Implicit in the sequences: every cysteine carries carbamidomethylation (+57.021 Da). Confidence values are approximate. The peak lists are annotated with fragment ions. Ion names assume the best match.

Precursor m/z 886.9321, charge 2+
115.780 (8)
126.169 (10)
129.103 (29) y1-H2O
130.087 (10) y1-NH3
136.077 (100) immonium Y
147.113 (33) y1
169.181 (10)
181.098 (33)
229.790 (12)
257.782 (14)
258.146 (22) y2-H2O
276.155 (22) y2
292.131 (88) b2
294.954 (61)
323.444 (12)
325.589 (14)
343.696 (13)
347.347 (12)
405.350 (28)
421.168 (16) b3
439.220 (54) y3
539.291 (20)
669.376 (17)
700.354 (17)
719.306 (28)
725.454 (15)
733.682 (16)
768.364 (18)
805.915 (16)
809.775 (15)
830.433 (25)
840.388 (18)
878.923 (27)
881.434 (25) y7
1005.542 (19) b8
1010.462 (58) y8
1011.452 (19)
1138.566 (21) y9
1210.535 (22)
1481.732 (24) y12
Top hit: YQETLKEIDDVYEK - 99%
Precursor mass error: -1.1 ppm | Cleavages seen: 9 of 13 | Measured neutral mass: 1771.850 Da | Residues whose order the peaks leave open: Y1-Q2, T4-L5, D9-V11

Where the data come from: The sample comes from Homo sapiens. Cleavage enzyme: trypsin. The fragments were produced by HCD.